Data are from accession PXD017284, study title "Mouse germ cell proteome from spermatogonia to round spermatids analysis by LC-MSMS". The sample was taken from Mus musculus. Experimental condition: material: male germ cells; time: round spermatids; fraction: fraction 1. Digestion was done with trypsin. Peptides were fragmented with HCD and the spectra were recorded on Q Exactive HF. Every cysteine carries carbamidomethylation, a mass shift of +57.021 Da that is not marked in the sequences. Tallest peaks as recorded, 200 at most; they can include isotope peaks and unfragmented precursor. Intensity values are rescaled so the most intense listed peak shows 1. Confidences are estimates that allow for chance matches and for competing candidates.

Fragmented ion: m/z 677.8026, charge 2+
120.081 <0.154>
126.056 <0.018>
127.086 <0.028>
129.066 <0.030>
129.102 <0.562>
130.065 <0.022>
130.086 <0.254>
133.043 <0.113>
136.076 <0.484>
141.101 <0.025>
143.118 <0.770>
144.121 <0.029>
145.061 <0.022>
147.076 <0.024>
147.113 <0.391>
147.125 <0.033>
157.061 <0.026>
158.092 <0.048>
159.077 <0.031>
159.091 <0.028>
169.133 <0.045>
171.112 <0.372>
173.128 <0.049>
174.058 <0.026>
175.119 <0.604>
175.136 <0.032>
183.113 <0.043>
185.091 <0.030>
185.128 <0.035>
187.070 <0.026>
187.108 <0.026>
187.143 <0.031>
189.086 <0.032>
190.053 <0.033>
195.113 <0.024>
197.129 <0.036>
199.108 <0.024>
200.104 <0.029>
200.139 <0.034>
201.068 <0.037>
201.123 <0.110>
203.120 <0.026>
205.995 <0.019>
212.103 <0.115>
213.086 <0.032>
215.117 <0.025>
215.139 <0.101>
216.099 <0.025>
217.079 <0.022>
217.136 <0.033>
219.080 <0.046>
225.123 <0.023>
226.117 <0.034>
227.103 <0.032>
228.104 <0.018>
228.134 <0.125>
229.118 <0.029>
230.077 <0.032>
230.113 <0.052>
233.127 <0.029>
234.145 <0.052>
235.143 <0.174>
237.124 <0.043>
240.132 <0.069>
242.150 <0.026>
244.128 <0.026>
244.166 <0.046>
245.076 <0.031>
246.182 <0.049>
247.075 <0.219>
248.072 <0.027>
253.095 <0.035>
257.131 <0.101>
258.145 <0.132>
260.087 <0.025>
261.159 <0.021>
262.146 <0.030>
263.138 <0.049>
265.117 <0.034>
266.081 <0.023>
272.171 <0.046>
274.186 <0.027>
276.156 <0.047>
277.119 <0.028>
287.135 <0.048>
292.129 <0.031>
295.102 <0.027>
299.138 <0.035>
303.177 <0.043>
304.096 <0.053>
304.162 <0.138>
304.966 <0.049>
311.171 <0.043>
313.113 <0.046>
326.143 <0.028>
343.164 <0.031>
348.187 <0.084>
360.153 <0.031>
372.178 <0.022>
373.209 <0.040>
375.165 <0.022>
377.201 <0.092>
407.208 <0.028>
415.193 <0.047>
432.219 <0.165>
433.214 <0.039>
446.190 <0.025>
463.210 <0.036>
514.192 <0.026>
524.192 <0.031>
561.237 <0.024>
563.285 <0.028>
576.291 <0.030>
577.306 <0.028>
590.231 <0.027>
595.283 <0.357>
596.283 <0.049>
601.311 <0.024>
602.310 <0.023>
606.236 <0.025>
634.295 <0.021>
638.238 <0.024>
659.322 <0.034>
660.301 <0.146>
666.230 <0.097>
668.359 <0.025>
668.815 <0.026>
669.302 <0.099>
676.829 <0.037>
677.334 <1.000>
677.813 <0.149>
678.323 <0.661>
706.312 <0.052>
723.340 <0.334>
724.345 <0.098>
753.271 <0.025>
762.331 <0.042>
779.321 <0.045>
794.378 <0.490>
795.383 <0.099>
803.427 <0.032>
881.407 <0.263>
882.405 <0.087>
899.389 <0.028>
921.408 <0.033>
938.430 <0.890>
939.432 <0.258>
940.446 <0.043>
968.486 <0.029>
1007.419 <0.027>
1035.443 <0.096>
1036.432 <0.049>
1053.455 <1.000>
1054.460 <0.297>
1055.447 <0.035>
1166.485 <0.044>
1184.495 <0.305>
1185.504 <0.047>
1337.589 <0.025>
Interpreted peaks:
175.119,y1 +R
304.162,y2 +E
432.219,y3 +Q
595.283,y4 +Y
723.340,y5 +Q
794.378,y6 +A
881.407,y7 +S
938.430,y8 +G
1053.455,y9 +D
1184.495,y10 +M
171.112,b2 +GL
561.237,b6
158.092,y1-NH3
287.135,y2-NH3
415.193,y3-NH3
706.312,y5-NH3
921.408,y8-NH3
1035.443,y9-H2O
1036.432,y9-NH3
1166.485,y10-H2O
143.118,a2
145.061,int GS
159.077,int SA
200.104,int AQ
216.099,int GSA
219.080,int MD-CO
247.075,int MD
260.087,int DGS
292.129,int QY
304.096,int MDG
136.076,Imm-Y
144.121,a2 M+1
596.283,y4 M+1
724.345,y5 M+1
795.383,y6 M+1
882.405,y7 M+1
939.432,y8 M+1
1054.460,y9 M+1
1185.504,y10 M+1
Best candidate: GLMDGSAQYQER
Probability: 99%
Calculated mass: 1353.5983 Da; Intensity explained: 51%; Neutral mass: 1353.591 Da